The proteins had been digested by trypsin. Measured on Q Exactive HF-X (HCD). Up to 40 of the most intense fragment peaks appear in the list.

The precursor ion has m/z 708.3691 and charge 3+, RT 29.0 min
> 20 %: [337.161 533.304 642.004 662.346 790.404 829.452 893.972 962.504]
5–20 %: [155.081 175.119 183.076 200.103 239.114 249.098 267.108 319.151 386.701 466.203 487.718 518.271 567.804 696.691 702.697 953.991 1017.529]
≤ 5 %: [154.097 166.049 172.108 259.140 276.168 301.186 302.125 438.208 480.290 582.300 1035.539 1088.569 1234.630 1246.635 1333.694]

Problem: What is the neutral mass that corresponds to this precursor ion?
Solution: A neutral mass of 2122.085 Da follows from (m/z − 1.00728) × 3.

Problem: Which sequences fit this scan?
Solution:
1. AQHEGVVRGTAGAVQEGSITR, probability 0.99

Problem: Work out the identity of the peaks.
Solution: a2 at 172.108, y1 at 175.119, b2-17 at 183.076, b2 at 200.103, int. HE-28 at 239.114, int. HE-18 at 249.098, y2-17 at 259.140, int. HE at 267.108, y2 at 276.168, b3-18 at 319.151, b3 at 337.161, y7-18^2 at 386.701, a4 at 438.208, b4 at 466.203, b10^2 at 518.271, y5 at 533.304, b12^2 at 582.300, y19^3 at 642.004, y6 at 662.346, parent-17^3 at 702.697, y7 at 790.404, y17^2 at 829.452, y18^2 at 893.972, y19-17^2 at 953.991, y19^2 at 962.504, y10 at 1017.529, b10 at 1035.539, y11 at 1088.569, b13 at 1234.630, y13 at 1246.635, b14 at 1333.694